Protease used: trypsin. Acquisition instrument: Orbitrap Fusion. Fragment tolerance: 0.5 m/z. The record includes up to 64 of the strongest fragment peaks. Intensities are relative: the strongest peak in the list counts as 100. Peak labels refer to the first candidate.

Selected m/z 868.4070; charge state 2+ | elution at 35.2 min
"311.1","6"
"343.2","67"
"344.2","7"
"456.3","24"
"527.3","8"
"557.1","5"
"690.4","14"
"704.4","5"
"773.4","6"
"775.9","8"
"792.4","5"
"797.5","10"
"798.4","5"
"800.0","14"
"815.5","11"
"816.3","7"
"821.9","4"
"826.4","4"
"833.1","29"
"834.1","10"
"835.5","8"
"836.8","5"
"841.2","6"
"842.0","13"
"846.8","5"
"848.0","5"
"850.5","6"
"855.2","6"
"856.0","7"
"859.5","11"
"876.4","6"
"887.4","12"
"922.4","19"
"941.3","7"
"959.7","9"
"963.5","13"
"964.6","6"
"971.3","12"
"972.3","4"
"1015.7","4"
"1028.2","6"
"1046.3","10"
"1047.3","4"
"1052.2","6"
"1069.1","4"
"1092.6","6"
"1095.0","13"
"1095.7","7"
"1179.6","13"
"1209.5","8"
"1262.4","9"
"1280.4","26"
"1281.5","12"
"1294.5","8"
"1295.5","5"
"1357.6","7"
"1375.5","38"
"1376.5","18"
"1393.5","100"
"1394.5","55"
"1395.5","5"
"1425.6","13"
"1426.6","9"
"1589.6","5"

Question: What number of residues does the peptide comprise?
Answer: 14 residues long.

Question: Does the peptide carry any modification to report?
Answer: No reportable modification.

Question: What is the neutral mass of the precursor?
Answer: Using (m/z − 1.00728) × 2, the mass is 1734.799 Da.

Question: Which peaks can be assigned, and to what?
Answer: 311.1: b2; 343.2: y3; 456.3: y4; 527.3: y5; 557.1: b4; 690.4: y6; 704.4: y12-18^2; 859.5: precursor-18^2; 876.4: y7; 963.5: y8; 964.6: y8 M+1; 1046.3: b8; 1047.3: b8 M+1; 1092.6: y9; 1179.6: y10; 1209.5: b9; 1262.4: b10-18; 1280.4: b10; 1281.5: b10 M+1; 1294.5: y11; 1295.5: y11 M+1; 1375.5: b11-18; 1376.5: b11-18 M+1; 1393.5: b11; 1394.5: b11 M+1; 1425.6: y12; 1426.6: y12 M+1; 1589.6: b13

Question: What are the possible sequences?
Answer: FYMDSESWYAIPVK
Confidence: 0.99

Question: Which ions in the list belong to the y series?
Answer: y3, y4, y5, y6, y7, y8, y9, y10, y11 and y12.

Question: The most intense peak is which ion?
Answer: The peak at m/z 1393.5 is the ion b11, which here means the first 11 residues (FYMDSESWYAI), charge 1+.

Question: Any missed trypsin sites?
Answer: No, none.